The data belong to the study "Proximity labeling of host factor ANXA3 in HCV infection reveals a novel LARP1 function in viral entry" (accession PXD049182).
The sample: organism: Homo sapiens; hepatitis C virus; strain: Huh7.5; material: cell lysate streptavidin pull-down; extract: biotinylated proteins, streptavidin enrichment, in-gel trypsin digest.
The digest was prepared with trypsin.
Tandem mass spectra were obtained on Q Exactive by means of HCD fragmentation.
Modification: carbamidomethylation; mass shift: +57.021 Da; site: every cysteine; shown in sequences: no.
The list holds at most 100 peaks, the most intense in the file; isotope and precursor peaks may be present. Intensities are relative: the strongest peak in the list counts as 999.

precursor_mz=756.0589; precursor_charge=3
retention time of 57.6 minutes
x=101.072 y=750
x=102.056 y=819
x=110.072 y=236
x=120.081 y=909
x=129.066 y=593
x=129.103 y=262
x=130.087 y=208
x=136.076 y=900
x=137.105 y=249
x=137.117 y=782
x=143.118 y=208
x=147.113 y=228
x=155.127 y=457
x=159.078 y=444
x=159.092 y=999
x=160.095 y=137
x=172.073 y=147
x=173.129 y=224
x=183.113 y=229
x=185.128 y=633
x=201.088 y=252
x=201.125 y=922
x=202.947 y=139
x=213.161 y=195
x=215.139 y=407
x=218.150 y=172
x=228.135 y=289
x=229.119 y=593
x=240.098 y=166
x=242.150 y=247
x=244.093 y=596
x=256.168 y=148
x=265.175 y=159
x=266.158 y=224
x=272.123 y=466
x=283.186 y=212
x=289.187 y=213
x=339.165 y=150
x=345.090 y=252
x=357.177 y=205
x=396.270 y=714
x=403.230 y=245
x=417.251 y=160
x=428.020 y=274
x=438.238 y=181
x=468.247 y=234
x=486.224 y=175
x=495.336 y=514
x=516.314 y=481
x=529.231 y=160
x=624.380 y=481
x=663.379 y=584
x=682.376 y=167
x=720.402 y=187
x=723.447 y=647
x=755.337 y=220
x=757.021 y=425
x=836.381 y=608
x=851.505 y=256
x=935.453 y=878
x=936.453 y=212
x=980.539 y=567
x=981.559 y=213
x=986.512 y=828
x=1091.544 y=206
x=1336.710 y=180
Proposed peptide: EAALTSEEVGADLEQVEVLQK[Label:13C(6)15N(2)] (prob. 99%)
Calculated mass: 2265.1467 Da
Share of listed intensity explained: 36%
Cleavages seen: 11 of 20
Protein: Spectrin alpha chain, non-erythrocytic 1 (SPTAN1, Q13813)
Position in protein: 1111-1131
Residues whose order the peaks leave open: E1-A2, L4-V9, G10-L13
Labelled peaks: 155.127 -> y1 | 283.186 -> y2 | 396.270 -> y3 | 495.336 -> y4 | 624.380 -> y5 | 723.447 -> y6 | 851.505 -> y7 | 980.539 -> y8 | 1336.710 -> y12 | 201.088 -> b2 | 272.123 -> b3 | 137.117 -> y1-H2O | 265.175 -> y2-H2O | 266.158 -> y2-NH3 | 417.251 -> y7-H2O^2 | 468.247 -> b5-H2O | 102.056 -> a1 | 228.135 -> VGA internal | 244.093 -> GAD internal | 339.165 -> EQV-H2O internal | 357.177 -> EQV internal | 101.072 -> Q immonium